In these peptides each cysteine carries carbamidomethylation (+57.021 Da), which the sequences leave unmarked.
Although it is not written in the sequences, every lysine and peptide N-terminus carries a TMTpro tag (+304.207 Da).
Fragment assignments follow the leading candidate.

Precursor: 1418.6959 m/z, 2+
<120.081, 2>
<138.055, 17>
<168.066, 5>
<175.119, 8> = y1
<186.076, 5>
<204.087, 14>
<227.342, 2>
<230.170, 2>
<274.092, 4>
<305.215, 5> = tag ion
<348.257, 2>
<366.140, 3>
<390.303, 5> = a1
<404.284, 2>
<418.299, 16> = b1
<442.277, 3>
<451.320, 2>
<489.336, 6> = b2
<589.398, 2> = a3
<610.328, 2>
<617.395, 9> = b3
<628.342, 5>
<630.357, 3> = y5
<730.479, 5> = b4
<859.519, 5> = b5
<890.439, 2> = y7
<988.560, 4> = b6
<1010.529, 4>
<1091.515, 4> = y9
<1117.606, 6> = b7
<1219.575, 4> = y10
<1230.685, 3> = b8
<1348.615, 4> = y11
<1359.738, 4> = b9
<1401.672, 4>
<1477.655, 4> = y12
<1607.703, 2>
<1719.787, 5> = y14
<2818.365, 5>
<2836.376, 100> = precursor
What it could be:
#1 IAQLEEELEEEQSNMELLNDR - 99%
Calculated monoisotopic mass: 2835.3769 Da | Precursor error: +0.1 ppm | Share of listed intensity explained: 71% | Cleavages seen: 15 of 20 | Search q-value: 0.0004 | Organism: Rattus norvegicus | Measured neutral mass: 2835.377 Da

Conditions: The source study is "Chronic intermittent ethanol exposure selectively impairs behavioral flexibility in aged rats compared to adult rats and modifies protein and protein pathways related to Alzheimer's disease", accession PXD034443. Taxonomy: Rattus norvegicus. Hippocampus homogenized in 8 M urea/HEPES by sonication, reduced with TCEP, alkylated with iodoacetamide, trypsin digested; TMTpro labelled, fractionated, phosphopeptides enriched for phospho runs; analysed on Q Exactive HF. Sample conditions: material: hippocampus; time: aged (70 weeks old at start); tmt mix: ethanol gavage and water gavage rats; fraction: 6. Protease: trypsin. Instrument: Q Exactive HF.